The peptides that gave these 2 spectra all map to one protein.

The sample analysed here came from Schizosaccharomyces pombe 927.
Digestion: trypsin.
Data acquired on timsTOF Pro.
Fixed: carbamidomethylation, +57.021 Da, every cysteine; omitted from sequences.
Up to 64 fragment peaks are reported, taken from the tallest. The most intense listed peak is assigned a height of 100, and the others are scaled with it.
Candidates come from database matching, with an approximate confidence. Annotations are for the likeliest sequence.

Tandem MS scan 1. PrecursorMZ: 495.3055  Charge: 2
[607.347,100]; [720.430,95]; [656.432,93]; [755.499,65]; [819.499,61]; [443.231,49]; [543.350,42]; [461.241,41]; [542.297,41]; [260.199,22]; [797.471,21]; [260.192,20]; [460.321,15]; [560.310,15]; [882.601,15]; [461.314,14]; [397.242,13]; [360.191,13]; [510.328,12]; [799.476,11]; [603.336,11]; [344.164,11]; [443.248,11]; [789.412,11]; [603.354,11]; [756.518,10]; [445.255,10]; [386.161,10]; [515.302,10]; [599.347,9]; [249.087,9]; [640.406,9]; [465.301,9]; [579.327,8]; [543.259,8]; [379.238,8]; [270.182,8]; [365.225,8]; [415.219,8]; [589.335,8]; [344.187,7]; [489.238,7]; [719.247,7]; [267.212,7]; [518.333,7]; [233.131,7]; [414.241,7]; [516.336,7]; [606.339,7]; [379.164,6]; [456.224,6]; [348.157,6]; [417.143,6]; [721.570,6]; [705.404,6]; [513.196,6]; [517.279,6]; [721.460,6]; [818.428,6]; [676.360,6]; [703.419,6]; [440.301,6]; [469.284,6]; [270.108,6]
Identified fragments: y2 +LK (260.20), y4 +TV (460.32), y5 +M(+15.99) (607.35), y6 +I (720.43), y7 +V (819.50), b3 +GLV (270.18), y5-CH4SO (543.35), y5-H2O (589.34), y6-CH4SO (656.43), y6-NH3 (703.42), y7-CH4SO (755.50), M(+15.99)TV internal (348.16), VIM(+15.99)T internal (461.24)
Peptide candidates: {"GLVIM(+15.99)TVLK": "confident, 99%"}

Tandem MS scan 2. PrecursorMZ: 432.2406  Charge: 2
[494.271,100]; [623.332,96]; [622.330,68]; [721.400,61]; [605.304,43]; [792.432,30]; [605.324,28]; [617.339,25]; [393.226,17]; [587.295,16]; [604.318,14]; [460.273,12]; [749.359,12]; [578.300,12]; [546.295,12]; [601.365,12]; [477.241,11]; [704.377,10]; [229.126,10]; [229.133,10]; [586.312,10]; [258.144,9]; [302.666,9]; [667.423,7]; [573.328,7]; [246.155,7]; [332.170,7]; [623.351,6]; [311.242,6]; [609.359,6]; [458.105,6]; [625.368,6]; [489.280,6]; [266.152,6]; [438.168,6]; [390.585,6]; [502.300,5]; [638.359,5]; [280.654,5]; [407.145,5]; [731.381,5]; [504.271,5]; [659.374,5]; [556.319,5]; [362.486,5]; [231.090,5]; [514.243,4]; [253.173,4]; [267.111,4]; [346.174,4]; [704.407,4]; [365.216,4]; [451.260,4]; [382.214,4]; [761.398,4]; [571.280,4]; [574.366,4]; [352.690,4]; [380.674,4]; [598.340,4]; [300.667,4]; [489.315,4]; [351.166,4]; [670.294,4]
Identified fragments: y2 +AR (246.16), y3 +F (393.23), y4 +T (494.27), y5 +Q (622.33), y6 +V (721.40), y7 +A (792.43), y2-NH3 (229.13), y4-NH3 (477.24), y5-H2O (604.32), y5-NH3 (605.30), y5-H2O++ (302.67), y6-NH3 (704.38), y6-NH3++ (352.69)
Peptide candidates: {"AAVQTFAR": "confident, 99%"}

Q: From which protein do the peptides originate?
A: SH3 domain-containing protein PJ696.02 (SPAPJ696.02, Q9URW6).

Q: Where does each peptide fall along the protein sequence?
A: GLVIMTVLK (48-56), AAVQTFAR (111-118).

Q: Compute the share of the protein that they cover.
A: 4%, that is 17 of 430 residues.